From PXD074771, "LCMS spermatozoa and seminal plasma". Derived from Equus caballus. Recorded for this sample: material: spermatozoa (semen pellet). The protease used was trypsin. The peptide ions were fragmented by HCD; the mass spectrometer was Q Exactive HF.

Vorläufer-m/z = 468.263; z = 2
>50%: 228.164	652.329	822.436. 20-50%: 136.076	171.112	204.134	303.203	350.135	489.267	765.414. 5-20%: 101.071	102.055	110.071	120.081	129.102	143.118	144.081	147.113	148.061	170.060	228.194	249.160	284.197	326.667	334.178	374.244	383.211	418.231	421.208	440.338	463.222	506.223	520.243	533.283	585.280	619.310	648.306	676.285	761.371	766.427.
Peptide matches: {"LGIYADVGK": "99%"}
PTMs: none | Elemental formula: C43H70N10O13 | Share of listed intensity explained: 63% | Backbone bonds with an ion: 8 of 8 | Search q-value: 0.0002 | From protein: Alpha-galactosidase (GLA, A0A9L0SJG7) | Position in protein: 135-143
Ions assigned:
y1-18: 129.10
Y immonium: 136.08
a2: 143.12
y1: 147.11
b2: 171.11
y2: 204.13
b3: 284.20
y3: 303.20
y6^2: 326.67
int(GIY): 334.18
int(YAD): 350.14
y7^2: 383.21
y4: 418.23
int(IYAD): 463.22
y5: 489.27
y6: 652.33
y7: 765.41
y8: 822.44